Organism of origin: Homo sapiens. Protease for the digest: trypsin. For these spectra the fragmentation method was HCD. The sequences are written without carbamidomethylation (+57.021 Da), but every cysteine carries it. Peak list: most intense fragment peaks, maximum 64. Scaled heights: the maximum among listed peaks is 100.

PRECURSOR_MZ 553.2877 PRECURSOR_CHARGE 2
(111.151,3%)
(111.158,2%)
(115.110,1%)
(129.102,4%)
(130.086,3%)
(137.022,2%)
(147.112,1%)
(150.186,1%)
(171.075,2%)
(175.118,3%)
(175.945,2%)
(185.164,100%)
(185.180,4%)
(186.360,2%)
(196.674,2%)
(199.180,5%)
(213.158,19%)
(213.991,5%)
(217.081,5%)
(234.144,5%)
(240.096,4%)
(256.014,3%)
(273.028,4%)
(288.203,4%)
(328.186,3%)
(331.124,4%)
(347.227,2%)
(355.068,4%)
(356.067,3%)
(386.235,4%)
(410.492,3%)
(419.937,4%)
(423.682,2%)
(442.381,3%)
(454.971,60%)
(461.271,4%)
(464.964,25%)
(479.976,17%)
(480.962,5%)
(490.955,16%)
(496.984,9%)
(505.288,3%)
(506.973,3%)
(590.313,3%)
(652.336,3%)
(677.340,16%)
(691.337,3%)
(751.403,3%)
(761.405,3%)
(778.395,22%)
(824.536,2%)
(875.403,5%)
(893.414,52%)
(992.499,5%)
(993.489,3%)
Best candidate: LVN[+0.9840]TSENLSK
Probability: 99%
Alternatives: nothing close
Formula: C46H80N12O19
Mass error: -4.9 ppm
Matched intensity: 53%
Protein match: Vesicle transport through interaction with t-SNAREs homolog 1B (VTI1B, Q9UEU0)
Residues: 181-190
Marked peaks: y(1)-H2O 129.102 | y(1)-NH3 130.086 | y(1) 147.112 | a(2) 185.164 | b(2) 213.158 | internal N[+0.9840]T 217.081 | y(2) 234.144 | b(3) 328.186 | internal SEN 331.124 | y(3) 347.227 | y(4) 461.271 | y(5) 590.313 | y(6) 677.340 | y(7) 778.395 | y(8)-H2O 875.403 | y(8) 893.414 | y(9) 992.499